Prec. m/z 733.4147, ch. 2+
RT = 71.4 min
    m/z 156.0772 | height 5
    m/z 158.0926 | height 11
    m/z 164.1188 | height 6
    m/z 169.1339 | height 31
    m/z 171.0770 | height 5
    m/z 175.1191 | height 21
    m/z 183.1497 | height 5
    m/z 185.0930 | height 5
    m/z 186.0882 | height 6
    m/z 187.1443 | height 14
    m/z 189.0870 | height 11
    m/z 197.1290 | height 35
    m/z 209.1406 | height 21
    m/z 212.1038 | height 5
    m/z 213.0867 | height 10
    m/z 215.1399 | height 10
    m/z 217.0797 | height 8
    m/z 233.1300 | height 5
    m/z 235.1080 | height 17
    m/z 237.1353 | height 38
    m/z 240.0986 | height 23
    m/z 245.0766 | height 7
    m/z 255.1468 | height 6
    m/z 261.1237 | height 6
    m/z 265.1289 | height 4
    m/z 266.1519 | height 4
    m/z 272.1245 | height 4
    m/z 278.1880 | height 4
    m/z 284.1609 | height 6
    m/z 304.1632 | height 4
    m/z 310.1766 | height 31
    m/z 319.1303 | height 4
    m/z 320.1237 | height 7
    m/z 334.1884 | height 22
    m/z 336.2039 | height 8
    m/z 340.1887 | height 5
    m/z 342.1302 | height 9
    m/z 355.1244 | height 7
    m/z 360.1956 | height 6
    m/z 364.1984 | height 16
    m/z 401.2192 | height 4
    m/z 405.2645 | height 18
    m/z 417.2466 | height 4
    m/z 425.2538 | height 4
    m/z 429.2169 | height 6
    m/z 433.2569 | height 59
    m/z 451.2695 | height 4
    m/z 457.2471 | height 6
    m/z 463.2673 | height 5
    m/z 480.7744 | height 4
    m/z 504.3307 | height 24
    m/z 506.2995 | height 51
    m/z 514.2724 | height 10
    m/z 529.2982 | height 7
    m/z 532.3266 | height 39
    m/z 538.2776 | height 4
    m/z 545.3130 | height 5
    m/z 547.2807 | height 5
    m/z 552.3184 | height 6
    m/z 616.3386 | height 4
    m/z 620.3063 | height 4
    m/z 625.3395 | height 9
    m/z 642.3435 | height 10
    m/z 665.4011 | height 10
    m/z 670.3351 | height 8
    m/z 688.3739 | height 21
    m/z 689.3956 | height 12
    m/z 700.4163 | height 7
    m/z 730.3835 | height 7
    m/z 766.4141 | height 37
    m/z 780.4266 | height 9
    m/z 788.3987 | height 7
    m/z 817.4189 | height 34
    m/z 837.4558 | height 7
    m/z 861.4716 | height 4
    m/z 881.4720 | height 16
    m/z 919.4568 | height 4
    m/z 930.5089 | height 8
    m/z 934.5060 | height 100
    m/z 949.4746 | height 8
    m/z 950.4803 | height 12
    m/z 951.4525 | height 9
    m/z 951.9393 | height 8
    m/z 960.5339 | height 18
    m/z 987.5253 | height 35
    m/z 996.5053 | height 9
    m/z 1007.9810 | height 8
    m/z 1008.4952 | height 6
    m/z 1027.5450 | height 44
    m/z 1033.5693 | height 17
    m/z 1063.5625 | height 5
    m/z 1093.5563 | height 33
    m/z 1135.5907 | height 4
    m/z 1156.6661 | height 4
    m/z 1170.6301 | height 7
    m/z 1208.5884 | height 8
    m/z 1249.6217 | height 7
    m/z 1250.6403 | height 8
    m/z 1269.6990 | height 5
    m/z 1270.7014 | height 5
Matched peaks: 169.13 = a_2, 197.13 = b_2, 266.15 = internal PAP, 278.19 = b_3-H2O, 310.18 = y_2, 334.19 = internal PVH, 336.20 = internal VHV, 360.20 = internal YPV, 405.26 = a_4, 429.22 = internal PAPY, 433.26 = b_4, 457.25 = internal PYPV, 480.77 = b_9^2, 504.33 = a_5, 506.30 = y_4, 529.30 = b_10^2, 532.33 = b_5, 620.31 = internal PYPVY, 625.34 = internal PAPYPV, 700.42 = b_7, 766.41 = y_6, 837.46 = y_7, 934.51 = y_8, 960.53 = b_9, 1033.57 = y_9, 1156.67 = b_11, 1170.63 = y_10, 1269.70 = y_11, 1270.70 = y_11 iso1
Top candidate: VPVHVPAPYPVYK
Probability correct: 99%
PTMs: none
Theoretical neutral mass: 1464.8129 Da
Explained intensity: 45%
Residues whose order the peaks leave open: V1-P2, P8-Y9, Y12-K13

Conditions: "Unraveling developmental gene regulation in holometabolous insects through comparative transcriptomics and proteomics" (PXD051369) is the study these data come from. Organism(s): Bombyx mori. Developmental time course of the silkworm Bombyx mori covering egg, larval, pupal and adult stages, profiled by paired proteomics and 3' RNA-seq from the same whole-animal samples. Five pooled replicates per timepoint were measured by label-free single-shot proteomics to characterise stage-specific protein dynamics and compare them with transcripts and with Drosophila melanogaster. Recorded for this sample: material: whole animal; time: pupa, day 3 post-pupation; stage: pupa. Proteolysis: trypsin. How were the spectra acquired? On Orbitrap Exploris 480, using HCD.